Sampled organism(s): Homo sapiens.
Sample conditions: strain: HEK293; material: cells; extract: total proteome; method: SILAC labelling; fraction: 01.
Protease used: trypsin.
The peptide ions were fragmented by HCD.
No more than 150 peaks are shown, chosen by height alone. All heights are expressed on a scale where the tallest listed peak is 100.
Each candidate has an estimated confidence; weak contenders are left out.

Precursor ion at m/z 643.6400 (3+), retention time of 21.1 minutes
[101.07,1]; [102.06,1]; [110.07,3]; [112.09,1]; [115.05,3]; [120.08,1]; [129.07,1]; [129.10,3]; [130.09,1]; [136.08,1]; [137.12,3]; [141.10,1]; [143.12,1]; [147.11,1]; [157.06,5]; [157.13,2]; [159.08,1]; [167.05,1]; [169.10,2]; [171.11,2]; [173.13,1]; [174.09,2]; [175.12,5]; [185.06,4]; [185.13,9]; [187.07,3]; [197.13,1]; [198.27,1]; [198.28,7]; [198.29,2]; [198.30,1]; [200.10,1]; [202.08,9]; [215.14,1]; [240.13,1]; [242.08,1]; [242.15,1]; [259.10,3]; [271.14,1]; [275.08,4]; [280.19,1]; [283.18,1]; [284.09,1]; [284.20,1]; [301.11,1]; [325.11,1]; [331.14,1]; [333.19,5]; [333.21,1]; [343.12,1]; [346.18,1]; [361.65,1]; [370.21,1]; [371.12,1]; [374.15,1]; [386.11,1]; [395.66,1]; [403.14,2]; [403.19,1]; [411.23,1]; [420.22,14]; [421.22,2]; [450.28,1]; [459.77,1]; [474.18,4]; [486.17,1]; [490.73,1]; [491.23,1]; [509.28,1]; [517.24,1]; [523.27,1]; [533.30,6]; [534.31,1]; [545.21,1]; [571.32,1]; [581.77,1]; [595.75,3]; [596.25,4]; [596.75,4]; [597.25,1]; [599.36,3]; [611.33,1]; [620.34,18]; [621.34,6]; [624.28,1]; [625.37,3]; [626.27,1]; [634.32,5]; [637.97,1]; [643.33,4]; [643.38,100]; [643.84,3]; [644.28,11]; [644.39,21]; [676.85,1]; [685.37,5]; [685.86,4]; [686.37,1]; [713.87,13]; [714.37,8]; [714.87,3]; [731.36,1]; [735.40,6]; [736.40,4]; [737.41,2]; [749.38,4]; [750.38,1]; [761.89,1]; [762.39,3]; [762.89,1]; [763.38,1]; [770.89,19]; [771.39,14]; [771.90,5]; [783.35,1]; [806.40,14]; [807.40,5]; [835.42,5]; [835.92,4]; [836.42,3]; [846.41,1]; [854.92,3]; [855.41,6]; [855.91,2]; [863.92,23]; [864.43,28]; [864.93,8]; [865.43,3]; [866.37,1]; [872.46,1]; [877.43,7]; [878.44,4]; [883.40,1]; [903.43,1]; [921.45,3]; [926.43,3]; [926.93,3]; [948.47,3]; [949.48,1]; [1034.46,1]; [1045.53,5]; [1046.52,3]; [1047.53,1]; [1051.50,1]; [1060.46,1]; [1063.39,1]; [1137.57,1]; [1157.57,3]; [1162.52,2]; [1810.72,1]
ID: SNGENGPRAPAAGESLSGTR via the M+1 peak
Reliability: 0.90
PTMs: none | Cleavages seen: 15 of 19 | Protein: TBC1 domain family member 10A (TBC1D10A, Q9BXI6) | Neutral mass: 1927.898 Da (M+1 peak) | Residues the ladder does not order: S1-N2, P7-A9, G18-T19
Matched peaks:
864.43	y18^2+ M+1
863.92	y18^2+
770.89	y16^2+
620.34	y6
771.39	y16^2+ M+1
420.22	y4
806.40	y8
713.87	y15^2+
202.08	b2
864.93	y18^2+ M+2
714.37	y15^2+ M+1
877.43	y9
855.41	y18-NH3^2+
533.30	y5
621.34	y6 M+1
807.40	y8 M+1
835.42	y17^2+
1045.53	y11
771.90	y16^2+ M+2
333.19	y3
685.37	y14^2+
175.12	y1
749.38	y7
185.06	b2-NH3
835.92	y17^2+ M+1
685.86	y14^2+ M+1
878.44	y9 M+1
948.47	y10
836.42	y17^2+ M+2
865.43	y18^2+ M+3
762.39	y16-NH3^2+
259.10	b3
714.87	y15^2+ M+2
1046.52	y11 M+1
187.07	internal GE
854.92	y18-H2O^2+
169.10	internal AP
855.91	y18-NH3^2+ M+1
421.22	y4 M+1
1162.52	b13-NH3
174.09	a2
1034.46	b11-NH3
200.10	internal AAG
750.38	y7 M+1
866.37	b9-NH3
1051.50	b11
129.07	internal AG
517.24	b11-H2O^2+
141.10	internal AP-CO
101.07	internal AG-CO
534.31	y5 M+1
371.12	b4-NH3
949.48	y10 M+1
242.08	b3-NH3
102.06	immonium E
159.08	internal GT
301.11	internal NGE
883.40	b9
240.13	internal APA
403.19	y4-NH3
581.77	b13-NH3^2+
762.89	y16-NH3^2+ M+1
523.27	y11^2+
1047.53	y11 M+2
761.89	y16-H2O^2+
676.85	y14-NH3^2+
686.37	y14^2+ M+2
731.36	y7-H2O
490.73	b10^2+
112.09	immonium R-NH3